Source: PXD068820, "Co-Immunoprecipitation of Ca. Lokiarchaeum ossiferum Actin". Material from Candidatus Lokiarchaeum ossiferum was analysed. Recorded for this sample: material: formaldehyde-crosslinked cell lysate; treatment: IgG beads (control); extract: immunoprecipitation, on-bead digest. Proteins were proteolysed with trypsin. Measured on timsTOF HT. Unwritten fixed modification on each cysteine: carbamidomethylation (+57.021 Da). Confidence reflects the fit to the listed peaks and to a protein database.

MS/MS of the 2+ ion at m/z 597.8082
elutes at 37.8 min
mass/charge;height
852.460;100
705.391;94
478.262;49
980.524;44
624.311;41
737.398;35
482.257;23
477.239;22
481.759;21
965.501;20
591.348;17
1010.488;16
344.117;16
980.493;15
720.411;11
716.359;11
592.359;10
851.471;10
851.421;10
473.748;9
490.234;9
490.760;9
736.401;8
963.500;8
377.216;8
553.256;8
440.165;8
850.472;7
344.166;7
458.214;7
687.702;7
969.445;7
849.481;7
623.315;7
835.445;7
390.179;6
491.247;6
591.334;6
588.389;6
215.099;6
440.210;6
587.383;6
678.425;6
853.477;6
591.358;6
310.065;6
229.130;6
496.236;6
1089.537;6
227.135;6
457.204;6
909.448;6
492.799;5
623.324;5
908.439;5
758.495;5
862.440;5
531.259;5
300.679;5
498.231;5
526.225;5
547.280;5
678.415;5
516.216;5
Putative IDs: {"DVQFNITTTR": 0.99}
Precursor error: -1.8 ppm; Source protein: F420-non-reducing hydrogenase vhc subunit A (NEF87_001639, A0ABY6HPB6); Taxon: Candidatus Lokiarchaeum; Order not shown by the fragments: D1-V2, T8-R10
Annotated peaks:
- y3 +TTR, 377.216
- y4 +T, 478.262
- y5 +I, 591.348
- y6 +N, 705.391
- y7 +F, 852.460
- y8 +Q, 980.524
- y8^2, 490.760
- b2 +DV, 215.099
- b4 +QF, 490.234
- y7-NH3, 835.445
- y8-NH3, 963.500
- y8-H2O^2, 481.759
- y8-NH3^2, 482.257
- internal QFN, 390.179